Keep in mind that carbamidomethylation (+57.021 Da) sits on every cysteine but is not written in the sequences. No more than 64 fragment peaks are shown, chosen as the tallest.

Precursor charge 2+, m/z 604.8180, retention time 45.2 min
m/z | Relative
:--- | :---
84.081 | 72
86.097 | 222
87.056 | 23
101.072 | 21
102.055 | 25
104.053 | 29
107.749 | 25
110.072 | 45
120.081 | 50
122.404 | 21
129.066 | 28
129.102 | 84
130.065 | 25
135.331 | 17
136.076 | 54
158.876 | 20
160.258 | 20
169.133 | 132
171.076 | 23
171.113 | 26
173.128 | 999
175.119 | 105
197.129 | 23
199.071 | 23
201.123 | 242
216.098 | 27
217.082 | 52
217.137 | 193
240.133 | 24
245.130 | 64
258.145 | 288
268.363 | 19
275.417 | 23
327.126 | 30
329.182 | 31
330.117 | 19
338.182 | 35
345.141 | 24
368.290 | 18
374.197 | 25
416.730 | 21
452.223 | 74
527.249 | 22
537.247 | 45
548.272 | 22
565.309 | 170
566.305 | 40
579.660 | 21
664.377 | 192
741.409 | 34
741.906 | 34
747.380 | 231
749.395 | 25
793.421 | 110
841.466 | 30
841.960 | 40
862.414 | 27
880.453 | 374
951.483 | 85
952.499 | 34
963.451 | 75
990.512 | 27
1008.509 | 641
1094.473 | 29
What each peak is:
- y1, 175.119
- y2, 338.182
- y3, 452.223
- y4, 565.309
- y5, 664.377
- y6, 793.421
- y7, 880.453
- y8, 951.483
- y9, 1008.509
- b2, 201.123
- b3, 258.145
- b4, 329.182
- b3-H2O, 240.133
- b6-H2O, 527.249
- a2, 173.128
- internal GA-CO, 101.072
- internal GA, 129.066
- internal LG, 171.113
- internal SE-H2O, 199.071
- internal GAS, 216.098
- internal SE, 217.082
- internal GASE, 345.141
- imm L/I, 86.097
- imm N, 87.056
- imm E, 102.055
- imm Y, 136.076
ID: SLGASEVLNYR
How sure: 99%
Mods: none
Matched intensity: 70%
Backbone bonds with an ion: 9 of 10
Protein match: Enoyl reductase (ER) domain-containing protein (ASPBRDRAFT_164088, A0A1L9U371)
Organism: Aspergillus brasiliensis

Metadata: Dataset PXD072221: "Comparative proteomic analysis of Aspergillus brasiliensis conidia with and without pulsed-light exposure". The sample analysed here came from Aspergillus brasiliensis CBS 101740. Sample conditions: strain: CBS 101740; material: conidia; treatment: pulsed light; dose: 1.24 J/cm2. The proteins were cleaved with trypsin. Source instrument: Q Exactive HF.